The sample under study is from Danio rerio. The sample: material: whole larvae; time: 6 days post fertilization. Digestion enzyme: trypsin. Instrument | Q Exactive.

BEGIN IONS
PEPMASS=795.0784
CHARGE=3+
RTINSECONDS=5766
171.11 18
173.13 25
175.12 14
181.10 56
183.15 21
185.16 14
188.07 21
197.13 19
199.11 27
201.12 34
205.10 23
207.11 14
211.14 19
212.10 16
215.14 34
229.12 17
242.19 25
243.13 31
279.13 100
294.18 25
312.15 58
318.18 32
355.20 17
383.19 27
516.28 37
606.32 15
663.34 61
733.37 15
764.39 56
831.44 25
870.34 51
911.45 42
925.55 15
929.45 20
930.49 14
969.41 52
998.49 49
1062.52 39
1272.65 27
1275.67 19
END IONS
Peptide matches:
1) AGDALVSHPDVPLISFTGSTATAR (0.90)
Mods: none
Formula: C104H167N29O35
Theoretical neutral mass: 2382.2179 Da
Error: -1.9 ppm
Explained intensity: 31%
Backbone bonds with an ion: 8 of 23
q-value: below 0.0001
Protein: 2-aminomuconic semialdehyde dehydrogenase (aldh8a1, Q66I21)
Species: Danio rerio
Residues whose order the peaks leave open: A1-V11, P12-L13, S19-A23
Peaks accounted for: 663.34 is y7, 312.15 is internal PDV, 764.39 is y8, 998.49 is y10, 911.45 is y9, 1062.52 is b11, 1272.65 is b13, 606.32 is y6, 733.37 is b8-H2O, 175.12 is y1